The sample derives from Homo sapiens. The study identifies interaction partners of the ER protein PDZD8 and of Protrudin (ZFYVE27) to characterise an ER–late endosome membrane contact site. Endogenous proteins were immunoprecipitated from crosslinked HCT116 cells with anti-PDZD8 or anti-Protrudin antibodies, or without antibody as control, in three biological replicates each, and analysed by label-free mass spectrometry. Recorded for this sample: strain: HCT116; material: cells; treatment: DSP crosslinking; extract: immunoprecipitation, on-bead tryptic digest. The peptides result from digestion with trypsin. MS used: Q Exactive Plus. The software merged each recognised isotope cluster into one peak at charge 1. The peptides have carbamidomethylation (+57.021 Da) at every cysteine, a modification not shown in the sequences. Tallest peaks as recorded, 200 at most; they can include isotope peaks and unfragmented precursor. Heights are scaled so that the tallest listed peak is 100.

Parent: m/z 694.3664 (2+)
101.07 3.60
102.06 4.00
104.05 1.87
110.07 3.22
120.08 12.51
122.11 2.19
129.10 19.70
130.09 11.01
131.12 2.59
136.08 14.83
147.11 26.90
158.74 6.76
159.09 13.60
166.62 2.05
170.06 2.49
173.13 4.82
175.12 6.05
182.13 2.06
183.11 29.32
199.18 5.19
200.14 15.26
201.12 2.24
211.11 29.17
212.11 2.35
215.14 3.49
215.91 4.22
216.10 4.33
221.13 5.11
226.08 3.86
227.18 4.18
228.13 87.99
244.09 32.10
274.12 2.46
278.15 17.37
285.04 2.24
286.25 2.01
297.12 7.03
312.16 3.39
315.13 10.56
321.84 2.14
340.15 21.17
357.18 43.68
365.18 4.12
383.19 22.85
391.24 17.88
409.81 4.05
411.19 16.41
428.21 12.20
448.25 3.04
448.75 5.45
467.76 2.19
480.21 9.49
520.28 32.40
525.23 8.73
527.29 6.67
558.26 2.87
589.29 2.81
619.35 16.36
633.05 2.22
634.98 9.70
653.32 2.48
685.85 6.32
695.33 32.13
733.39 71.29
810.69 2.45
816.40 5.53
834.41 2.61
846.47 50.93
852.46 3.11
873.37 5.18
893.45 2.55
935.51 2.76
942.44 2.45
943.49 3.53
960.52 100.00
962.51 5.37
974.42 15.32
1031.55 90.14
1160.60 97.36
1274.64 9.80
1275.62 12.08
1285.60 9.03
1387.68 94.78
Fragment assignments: y1 147.11, y2 278.15, y3 391.24, y4 520.28, y5 619.35, y6 733.39, y7 846.47, y8 960.52, y9 1031.55, y10 1160.60, y11 1274.64, b2 228.13, b3 357.18, b4 428.21, y1-H2O 129.10, y1-NH3 130.09, y8-NH3 943.49, b2-NH3 211.11, b3-NH3 340.15, b4-NH3 411.19, b5-NH3 525.23, a2 200.14, precursor-NH3^2 685.85, int(NE-CO) 216.10, int(NE-H2O) 226.08, int(NE) 244.09, int(NEA-H2O) 297.12, int(NEA) 315.13, imm E 102.06, imm M 104.05, b2-NH3 iso1 212.11
Likeliest peptide: LNEANLNVELMK [0.99]
Formula: C59H102N16O20S
Precursor error: +0.4 ppm
Backbone bonds with an ion: 11 of 11
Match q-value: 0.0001
Protein: N-terminal kinase-like protein (SCYL1, Q96KG9)
Protein's organism: Homo sapiens
Observed mass: 1386.718 Da